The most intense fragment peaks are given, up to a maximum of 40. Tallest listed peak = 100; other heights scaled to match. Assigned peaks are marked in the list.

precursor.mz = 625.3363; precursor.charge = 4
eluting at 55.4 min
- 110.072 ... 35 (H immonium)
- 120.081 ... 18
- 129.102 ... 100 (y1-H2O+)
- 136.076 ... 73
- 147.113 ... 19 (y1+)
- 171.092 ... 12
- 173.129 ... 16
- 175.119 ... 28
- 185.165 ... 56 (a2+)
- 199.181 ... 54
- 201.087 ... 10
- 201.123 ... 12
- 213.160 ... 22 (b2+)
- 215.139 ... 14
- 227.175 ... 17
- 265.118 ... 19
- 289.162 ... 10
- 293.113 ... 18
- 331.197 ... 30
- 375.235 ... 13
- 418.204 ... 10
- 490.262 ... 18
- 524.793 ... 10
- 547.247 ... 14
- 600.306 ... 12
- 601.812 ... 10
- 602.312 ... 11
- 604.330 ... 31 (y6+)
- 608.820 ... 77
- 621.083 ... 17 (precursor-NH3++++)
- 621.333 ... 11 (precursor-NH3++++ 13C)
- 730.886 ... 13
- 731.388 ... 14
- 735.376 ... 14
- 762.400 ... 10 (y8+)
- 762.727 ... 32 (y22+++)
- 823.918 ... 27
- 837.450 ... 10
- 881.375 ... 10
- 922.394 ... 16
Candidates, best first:
#1 VISLKPDLVLAHESSM(ox)SASADAIK (0.60)
Neutral mass: 2497.316 Da

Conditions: Species of origin: Bacillus subtilis subsp. subtilis str. 168. In-cell DSSO crosslinking, lysis, insoluble debris fraction, tryptic digestion, SCX enrichment/fractionation then peptide SEC; LC-MS/MS on Q Exactive HF with Ultimate 3000 UHPLC. The protein sample was treated with trypsin for digestion. Instrument used: Q Exactive HF.